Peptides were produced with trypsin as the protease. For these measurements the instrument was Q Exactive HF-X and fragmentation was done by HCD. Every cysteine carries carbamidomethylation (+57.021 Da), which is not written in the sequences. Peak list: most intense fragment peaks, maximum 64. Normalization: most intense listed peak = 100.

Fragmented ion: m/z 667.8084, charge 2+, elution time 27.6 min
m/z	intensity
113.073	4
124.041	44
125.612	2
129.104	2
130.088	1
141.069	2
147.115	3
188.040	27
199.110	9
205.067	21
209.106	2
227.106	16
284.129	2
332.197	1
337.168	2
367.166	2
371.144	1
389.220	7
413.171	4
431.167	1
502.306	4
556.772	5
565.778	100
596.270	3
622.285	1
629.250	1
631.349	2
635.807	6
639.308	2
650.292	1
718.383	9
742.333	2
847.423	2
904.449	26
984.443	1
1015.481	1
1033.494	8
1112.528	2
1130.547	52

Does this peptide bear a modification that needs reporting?
Yep: oxidation on M2.

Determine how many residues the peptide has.
It contains 13 residues.

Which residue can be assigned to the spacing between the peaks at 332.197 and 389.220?
Taking the difference yields 57.023, in agreement with glycine (G), residue mass 57.021.

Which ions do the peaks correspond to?
147.115 (y1); 332.197 (y3); 389.220 (y4); 502.306 (y5); 631.349 (y6); 718.383 (y7); 847.423 (y8); 904.449 (y9); 1033.494 (y10); 1130.547 (y11); 565.778 (y11²⁺); 205.067 (b2); 431.167 (b4); 129.104 (y1-H2O); 130.088 (y1-NH3); 1015.481 (y10-H2O); 1112.528 (y11-H2O); 556.772 (y11-H2O²⁺); 141.069 (b2-CH4SO); 367.166 (b4-CH4SO); 635.807 (prec-CH4SO²⁺); 199.110 (internal PE-CO); 227.106 (internal PE); 284.129 (internal PEG); 413.171 (internal PEGE); 629.250 (internal PEGESE)

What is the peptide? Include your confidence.
1) GM(ox)PEGESELGGQK (very strong)